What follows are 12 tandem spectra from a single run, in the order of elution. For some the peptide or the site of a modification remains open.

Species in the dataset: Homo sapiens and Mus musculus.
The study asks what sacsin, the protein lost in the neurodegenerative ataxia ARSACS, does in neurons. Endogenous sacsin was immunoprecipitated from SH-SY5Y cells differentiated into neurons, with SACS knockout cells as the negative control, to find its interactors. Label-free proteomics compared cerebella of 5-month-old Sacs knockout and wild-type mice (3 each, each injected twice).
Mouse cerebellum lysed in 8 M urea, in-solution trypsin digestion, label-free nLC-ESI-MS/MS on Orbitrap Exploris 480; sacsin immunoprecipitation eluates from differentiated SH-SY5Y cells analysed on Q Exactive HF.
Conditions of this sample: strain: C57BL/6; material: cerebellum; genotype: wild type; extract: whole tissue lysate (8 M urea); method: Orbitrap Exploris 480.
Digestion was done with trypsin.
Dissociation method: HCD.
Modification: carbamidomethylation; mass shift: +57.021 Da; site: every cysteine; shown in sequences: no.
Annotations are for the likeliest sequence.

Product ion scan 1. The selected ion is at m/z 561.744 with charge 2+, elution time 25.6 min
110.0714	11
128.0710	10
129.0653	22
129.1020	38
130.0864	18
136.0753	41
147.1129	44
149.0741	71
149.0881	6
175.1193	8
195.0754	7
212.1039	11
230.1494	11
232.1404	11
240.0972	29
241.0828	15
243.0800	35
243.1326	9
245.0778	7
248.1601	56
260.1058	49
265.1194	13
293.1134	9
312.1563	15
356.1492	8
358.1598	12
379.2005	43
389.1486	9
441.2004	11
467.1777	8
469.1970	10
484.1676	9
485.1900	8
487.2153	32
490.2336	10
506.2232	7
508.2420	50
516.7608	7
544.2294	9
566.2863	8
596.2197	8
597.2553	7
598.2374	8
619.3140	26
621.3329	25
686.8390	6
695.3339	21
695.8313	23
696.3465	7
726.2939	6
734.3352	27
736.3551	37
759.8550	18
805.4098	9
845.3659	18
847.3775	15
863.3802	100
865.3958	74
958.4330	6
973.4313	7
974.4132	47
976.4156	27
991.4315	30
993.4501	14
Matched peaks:
129.1020: y1-H2O
130.0864: y1-NH3
147.1129: y1
230.1494: y2-H2O
243.0800: b2-NH3
248.1601: y2
260.1058: b2
358.1598: internal-EDI
389.1486: b3
487.2153: y8-H2O(2+)
506.2232: y4
619.3140: y5
734.3352: y6
845.3659: y7-H2O
863.3802: y7
973.4313: y8-H2O
974.4132: y8-NH3
991.4315: y8
Best match: MQEDIE(-h2o)M(ox)TK - medium, 65%; MQEDIEM(ox)T(-h2o)K - very low, 20%

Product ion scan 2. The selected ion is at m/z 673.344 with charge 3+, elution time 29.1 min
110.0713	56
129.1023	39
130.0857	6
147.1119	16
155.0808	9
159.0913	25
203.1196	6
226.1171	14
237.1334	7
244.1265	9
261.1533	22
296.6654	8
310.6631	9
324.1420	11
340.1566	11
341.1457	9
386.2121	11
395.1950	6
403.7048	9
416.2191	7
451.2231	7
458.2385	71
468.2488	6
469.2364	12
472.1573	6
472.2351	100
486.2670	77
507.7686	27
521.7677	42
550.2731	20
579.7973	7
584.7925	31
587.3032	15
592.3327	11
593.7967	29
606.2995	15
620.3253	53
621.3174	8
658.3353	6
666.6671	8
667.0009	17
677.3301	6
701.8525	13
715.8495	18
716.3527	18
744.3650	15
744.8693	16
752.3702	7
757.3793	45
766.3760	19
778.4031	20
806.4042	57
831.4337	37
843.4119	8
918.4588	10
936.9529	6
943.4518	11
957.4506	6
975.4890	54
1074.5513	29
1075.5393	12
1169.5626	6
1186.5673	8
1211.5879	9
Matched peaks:
110.0713: Imm-H
129.1023: y1-H2O
130.0857: y1-NH3
147.1119: y1
155.0808: internal-PG
159.0913: Imm-W
226.1171: internal-QP
237.1334: internal-HV
244.1265: y2-NH3
261.1533: y2
310.6631: b5(2+)
324.1420: internal-HW
340.1566: internal-PGAN
386.2121: b3
395.1950: b6-NH3(2+)
403.7048: b6(2+)
416.2191: y8(2+)
451.2231: y9-NH3(2+)
469.2364: y5-NH3
472.2351: b7(2+)
486.2670: y5
521.7677: b8(2+)
550.2731: b9(2+)
584.7925: b10-H2O(2+)
587.3032: y6
593.7967: b10(2+)
606.2995: y12(2+)
620.3253: b5
667.0009: precursor-H2O(3+)
715.8495: b12(2+)
716.3527: b12(2+)+i
757.3793: b13-H2O(2+)
766.3760: b13(2+)
778.4031: a6
806.4042: b6
831.4337: y8
843.4119: b15(2+)
918.4588: y9
943.4518: b7
975.4890: y10
1074.5513: y11
1169.5626: b10-NH3
1186.5673: b10
1211.5879: y12
Best match: RTQPHWHVGSPFTPGANK picked at isotope +1 - high, 99%
Calculated mass: 2016.0078 Da; Share of listed intensity explained: 80%; Species: Mus musculus

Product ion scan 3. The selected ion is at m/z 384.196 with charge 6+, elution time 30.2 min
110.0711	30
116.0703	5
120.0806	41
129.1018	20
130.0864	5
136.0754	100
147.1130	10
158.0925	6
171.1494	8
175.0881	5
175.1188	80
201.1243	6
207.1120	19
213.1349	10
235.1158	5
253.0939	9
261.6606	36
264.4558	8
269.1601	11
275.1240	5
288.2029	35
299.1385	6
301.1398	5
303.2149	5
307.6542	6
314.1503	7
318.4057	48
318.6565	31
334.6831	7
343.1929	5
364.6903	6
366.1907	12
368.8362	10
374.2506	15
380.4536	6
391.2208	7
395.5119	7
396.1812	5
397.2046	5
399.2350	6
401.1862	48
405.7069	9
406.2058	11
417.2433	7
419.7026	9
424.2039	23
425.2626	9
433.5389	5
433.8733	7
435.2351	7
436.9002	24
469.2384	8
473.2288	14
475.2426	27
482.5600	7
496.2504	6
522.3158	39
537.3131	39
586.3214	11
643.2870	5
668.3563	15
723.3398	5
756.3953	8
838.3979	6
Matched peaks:
110.0711: Imm-H
120.0806: Imm-F
136.0754: Imm-Y
158.0925: y1-NH3
175.1188: y1
213.1349: y3(2+)
261.6606: y4(2+)
288.2029: y2
334.6831: y5-NH3(2+)
343.1929: y5(2+)
368.8362: b8(3+)
401.1862: b9(3+)
424.2039: b3
425.2626: y3
433.5389: b10(3+)
433.8733: b10(3+)+i
482.5600: b11(3+)
522.3158: y4
668.3563: y5-NH3
723.3398: b11(2+)
Best match: (carb)-SRHEEHERPPFVAYPHLR - low, 60%

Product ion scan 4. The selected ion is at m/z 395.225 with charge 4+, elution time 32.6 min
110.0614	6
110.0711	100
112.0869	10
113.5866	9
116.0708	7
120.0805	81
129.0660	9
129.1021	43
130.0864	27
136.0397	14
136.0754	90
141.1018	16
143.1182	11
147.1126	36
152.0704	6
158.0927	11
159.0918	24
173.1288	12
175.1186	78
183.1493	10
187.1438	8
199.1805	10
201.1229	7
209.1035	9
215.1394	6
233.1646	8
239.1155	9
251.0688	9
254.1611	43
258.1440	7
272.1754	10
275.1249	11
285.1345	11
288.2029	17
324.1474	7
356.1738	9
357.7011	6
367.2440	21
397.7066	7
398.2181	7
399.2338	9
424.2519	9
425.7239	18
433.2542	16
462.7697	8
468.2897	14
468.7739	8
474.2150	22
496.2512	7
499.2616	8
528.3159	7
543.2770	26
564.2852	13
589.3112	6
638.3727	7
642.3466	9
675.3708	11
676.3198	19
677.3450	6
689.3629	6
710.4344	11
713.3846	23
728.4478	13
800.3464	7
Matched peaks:
110.0711: Imm-H
112.0869: Imm-R-NH3
120.0805: Imm-F
129.1021: y1-H2O
130.0864: y1-NH3
147.1126: y1
175.1186: b3-H2O(2+)
187.1438: internal-LT-CO
209.1035: internal-HA
215.1394: internal-LT
254.1611: b2
258.1440: y2-H2O
285.1345: internal-FH
356.1738: internal-FHA
367.2440: b3
398.2181: internal-LFH
424.2519: b7-H2O(2+)
425.7239: y8(2+)
433.2542: b7(2+)
468.2897: b4
468.7739: b8(2+)
499.2616: y9(2+)
543.2770: y5
642.3466: y6
710.4344: b6-H2O
713.3846: y7
728.4478: b6
Best match: RPLTLFHAVPST(-h2o)EK - low, 50%; RPLTLFHAVPS(-h2o)TEK - very low, 30%; RPLTLFHAVPSTE(-h2o)K - very low, 10%
Species: Mus musculus

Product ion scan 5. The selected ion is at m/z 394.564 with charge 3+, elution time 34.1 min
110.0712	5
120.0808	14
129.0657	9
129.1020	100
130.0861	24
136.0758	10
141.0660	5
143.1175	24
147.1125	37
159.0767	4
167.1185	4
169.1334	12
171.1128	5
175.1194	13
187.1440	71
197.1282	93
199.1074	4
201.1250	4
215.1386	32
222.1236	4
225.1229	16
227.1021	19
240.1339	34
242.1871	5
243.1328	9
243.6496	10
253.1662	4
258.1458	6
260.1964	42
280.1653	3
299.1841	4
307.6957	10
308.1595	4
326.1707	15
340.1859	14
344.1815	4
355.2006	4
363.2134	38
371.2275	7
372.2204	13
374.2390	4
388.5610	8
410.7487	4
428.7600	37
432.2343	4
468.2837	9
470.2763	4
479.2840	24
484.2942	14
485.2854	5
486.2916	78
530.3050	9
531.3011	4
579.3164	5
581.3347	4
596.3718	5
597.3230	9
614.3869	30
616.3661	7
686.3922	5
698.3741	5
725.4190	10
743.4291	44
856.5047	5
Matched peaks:
129.1020: y1-H2O
130.0861: y1-NH3
147.1125: y1
187.1440: internal-LT-CO
197.1282: a2
199.1074: internal-PE-CO
215.1386: internal-LT
225.1229: b2
227.1021: internal-PE
240.1339: internal-EK-H2O
242.1871: y2-H2O
243.1328: internal-LE
243.6496: y4(2+)
258.1458: internal-EK
260.1964: y2
299.1841: y5-NH3(2+)
307.6957: y5(2+)
308.1595: b3-H2O
326.1707: b3
340.1859: b6-NH3(2+)
344.1815: internal-TLE
363.2134: y6-H2O(2+)
371.2275: y3-H2O
372.2204: y6(2+)
388.5610: precursor-H2O(3+)
428.7600: y7(2+)
468.2837: y4-H2O
470.2763: y8-H2O(2+)
479.2840: y8(2+)
486.2916: y4
596.3718: y5-H2O
614.3869: y5
725.4190: y6-H2O
743.4291: y6
856.5047: y7
Best match: (pyro)-ELTLEKPELK - medium, 70%

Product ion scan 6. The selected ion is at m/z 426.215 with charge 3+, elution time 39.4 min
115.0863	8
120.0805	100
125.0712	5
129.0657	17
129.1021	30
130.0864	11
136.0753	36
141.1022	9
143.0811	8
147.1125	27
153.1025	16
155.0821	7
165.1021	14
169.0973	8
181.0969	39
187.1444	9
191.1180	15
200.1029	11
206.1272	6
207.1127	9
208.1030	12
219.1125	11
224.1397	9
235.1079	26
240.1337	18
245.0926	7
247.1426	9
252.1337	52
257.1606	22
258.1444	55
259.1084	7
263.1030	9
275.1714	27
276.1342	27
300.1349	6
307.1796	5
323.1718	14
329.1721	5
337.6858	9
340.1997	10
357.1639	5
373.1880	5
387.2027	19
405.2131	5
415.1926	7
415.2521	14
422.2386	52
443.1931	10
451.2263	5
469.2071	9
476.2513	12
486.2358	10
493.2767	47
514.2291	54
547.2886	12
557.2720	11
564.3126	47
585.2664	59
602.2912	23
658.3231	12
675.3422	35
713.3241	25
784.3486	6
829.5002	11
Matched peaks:
115.0863: internal-AA-CO
120.0805: Imm-F
129.1021: y1-H2O
130.0864: y1-NH3
141.1022: internal-PA-CO
143.0811: internal-AA
147.1125: y1
153.1025: internal-T(-h2o)P-CO
169.0973: internal-PA
181.0969: internal-T(-h2o)P
191.1180: internal-AF-CO
200.1029: internal-AQ
219.1125: internal-AF
235.1079: a2
240.1337: internal-PAA
245.0926: b2-H2O
247.1426: y4(2+)
252.1337: internal-T(-h2o)PA
257.1606: y2-H2O
258.1444: y2-NH3
263.1030: b2
275.1714: y2
276.1342: internal-FQ
323.1718: internal-T(-h2o)PAA
405.2131: y3-NH3
422.2386: y3
443.1931: b4
476.2513: y4-NH3
486.2358: a5
493.2767: y4
514.2291: b5
547.2886: y5-NH3
557.2720: a6
564.3126: y5
585.2664: b6
675.3422: y6-NH3
713.3241: b7
Best match: DFT(-h2o)PAAQAAFQK - medium, 75%; D(-h2o)FTPAAQAAFQK - very low, 10%

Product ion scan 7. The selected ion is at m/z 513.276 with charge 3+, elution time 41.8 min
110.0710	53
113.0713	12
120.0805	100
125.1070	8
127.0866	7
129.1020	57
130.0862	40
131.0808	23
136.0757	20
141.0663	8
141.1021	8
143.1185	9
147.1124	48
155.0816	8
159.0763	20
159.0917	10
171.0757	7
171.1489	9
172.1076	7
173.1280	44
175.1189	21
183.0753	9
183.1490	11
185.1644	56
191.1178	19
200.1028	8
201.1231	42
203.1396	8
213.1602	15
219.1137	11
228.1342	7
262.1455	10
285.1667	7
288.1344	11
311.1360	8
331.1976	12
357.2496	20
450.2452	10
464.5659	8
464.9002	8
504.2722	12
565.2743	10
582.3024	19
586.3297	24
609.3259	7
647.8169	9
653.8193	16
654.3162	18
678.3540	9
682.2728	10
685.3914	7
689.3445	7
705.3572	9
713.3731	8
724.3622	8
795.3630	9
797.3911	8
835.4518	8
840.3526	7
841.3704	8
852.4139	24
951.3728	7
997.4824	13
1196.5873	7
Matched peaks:
120.0805: Imm-F
175.1189: y1
285.1667: b2
450.2452: y3
565.2743: y4
586.3297: b5
678.3540: y5
685.3914: b6
852.4139: y7
Best match: QRTSIVSSLDFQR picked at isotope +1 - medium, 80%

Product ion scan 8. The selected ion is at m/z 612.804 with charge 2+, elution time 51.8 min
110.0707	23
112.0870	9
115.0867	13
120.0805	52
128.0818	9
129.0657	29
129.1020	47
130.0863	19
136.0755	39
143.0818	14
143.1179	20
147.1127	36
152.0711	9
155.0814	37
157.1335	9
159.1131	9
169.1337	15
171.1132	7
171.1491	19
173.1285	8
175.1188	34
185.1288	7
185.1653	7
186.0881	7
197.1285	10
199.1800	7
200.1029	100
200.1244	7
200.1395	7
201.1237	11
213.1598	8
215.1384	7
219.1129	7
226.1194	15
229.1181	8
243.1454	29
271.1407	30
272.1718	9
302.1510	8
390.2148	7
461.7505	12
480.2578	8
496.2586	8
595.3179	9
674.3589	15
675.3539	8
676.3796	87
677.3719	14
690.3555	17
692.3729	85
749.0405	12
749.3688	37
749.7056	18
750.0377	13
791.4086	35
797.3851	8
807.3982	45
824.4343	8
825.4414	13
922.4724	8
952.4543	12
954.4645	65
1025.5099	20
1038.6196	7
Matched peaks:
112.0870: Imm-R-NH3
120.0805: Imm-F
129.0657: b2
175.1188: y1
200.1029: b3
243.1454: a4
271.1407: b4
480.2578: y4
674.3589: y6-H2O
692.3729: y6
807.3982: y7
954.4645: y8
1025.5099: y9
Best match: AGAAFDP(ox)VSFAR - low, 60%

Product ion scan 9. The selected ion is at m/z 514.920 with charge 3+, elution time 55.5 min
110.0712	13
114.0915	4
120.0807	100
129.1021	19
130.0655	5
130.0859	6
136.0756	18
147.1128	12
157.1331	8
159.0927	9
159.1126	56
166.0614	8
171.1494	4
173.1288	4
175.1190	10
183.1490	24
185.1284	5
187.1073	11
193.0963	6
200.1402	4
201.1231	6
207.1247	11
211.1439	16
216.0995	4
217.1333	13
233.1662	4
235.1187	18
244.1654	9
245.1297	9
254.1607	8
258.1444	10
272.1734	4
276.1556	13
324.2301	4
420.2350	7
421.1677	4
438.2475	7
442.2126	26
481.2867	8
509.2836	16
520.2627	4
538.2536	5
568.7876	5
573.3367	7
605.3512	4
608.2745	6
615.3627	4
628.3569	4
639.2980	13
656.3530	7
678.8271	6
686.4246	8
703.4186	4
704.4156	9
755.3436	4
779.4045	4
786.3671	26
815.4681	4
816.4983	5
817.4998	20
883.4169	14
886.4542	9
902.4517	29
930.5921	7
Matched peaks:
110.0712: Imm-H
136.0756: Imm-Y
159.0927: Imm-W
159.1126: a2
175.1190: y1
187.1073: b2
520.2627: y7(2+)
568.7876: y8(2+)
678.8271: y10(2+)
902.4517: y6
Best match: SVGYPHPEW(ox)IWR - very low, 15%; SVGYPHPEWIW(ox)R - very low, 15%

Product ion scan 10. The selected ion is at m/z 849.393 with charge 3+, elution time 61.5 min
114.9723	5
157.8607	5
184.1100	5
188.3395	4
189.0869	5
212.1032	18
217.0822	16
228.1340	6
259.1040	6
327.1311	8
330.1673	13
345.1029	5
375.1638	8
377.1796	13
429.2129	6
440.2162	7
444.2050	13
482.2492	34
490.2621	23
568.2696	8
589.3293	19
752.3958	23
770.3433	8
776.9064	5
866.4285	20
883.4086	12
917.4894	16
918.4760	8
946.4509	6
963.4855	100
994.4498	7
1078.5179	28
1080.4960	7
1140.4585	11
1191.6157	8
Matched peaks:
184.1100: internal-NP-CO
189.0869: a2
212.1032: internal-NP
217.0822: b2
228.1340: internal-LN
327.1311: internal-NPD
330.1673: b3
345.1029: internal-GGDD
375.1638: internal-PNY
377.1796: y3
440.2162: internal-DLNP
444.2050: b4
482.2492: y8(2+)
490.2621: y4
568.2696: internal-PDNLQ
589.3293: y5
752.3958: y6
770.3433: b7
866.4285: y7
883.4086: b8
946.4509: y8-NH3
963.4855: y8
994.4498: b9-NH3
1078.5179: y9
1191.6157: y10
Best match: TDLNPDNLQGGDDLDPNYVLS(fo)SR - low, 45%; TDLNPDNLQGGDDLDPNYVLSS(fo)R - low, 45%

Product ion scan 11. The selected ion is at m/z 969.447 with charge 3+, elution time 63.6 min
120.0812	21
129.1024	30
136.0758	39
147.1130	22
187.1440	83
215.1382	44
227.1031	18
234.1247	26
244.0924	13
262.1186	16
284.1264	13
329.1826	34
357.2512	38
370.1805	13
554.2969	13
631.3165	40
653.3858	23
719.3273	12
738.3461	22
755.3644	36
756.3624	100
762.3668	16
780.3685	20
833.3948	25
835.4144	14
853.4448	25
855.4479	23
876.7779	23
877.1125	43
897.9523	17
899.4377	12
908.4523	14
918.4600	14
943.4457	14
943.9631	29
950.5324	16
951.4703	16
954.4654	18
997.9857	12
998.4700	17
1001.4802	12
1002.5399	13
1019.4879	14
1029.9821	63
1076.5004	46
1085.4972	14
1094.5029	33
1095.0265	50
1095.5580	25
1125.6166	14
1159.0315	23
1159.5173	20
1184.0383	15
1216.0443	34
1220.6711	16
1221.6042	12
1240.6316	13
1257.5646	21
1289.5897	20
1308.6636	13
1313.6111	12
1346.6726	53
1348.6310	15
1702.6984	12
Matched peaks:
120.0812: Imm-F
129.1024: y1-H2O
147.1130: y1
187.1440: a2
215.1382: b2
244.0924: internal-GDA
329.1826: b3
357.2512: y3
653.3858: y6
719.3273: b6
835.4144: y14-NH3(2+)
899.4377: y15-H2O(2+)
908.4523: y15(2+)
943.9631: y16(2+)
997.9857: y18-CH4SO(2+)
1001.4802: y17(2+)
1029.9821: y18(2+)
1085.4972: y19-H2O(2+)
1094.5029: y19(2+)
1125.6166: y9
1159.0315: y20(2+)
1216.0443: y21(2+)
1240.6316: y10
1289.5897: y22(2+)
Best match: TLNFNEEGDAEEAM(ox)VDNW(ox)RPAQPLK - low, 55%; TLNFNEEGDAEEAM(ox)VDNWRP(ox)AQPLK - very low, 15%

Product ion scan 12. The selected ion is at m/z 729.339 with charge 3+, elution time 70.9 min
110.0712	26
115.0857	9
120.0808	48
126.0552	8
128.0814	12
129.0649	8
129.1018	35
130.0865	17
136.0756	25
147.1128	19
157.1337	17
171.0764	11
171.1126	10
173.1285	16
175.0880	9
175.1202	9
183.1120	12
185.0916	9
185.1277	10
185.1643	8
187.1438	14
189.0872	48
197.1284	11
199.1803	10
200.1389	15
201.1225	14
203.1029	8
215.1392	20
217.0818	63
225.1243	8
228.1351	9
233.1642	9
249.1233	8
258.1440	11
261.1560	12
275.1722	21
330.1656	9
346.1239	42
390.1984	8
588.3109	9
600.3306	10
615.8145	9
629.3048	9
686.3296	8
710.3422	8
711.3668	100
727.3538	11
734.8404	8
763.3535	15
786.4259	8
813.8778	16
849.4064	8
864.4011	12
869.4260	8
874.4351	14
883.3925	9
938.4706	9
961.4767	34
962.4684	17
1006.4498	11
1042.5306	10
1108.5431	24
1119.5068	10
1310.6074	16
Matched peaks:
110.0712: Imm-H
120.0808: Imm-F
129.1018: y1-H2O
130.0865: y1-NH3
147.1128: y1
185.0916: internal-TT-H2O
187.1438: internal-IT-CO
189.0872: a2
197.1284: internal-IT-H2O
203.1029: internal-TT
215.1392: internal-IT
217.0818: b2
261.1560: y2
330.1656: internal-LES
346.1239: b3
390.1984: internal-FLE
710.3422: y6-NH3
734.8404: y12(2+)
763.3535: y13(2+)
813.8778: y14(2+)
864.4011: y15(2+)
874.4351: y7
961.4767: y8
1108.5431: y9
1310.6074: y10
Best match: SEEITTGSAW(ox)FSFLESHNK - fairly high, 90%
Calculated mass: 2184.9964 Da; Share of listed intensity explained: 51%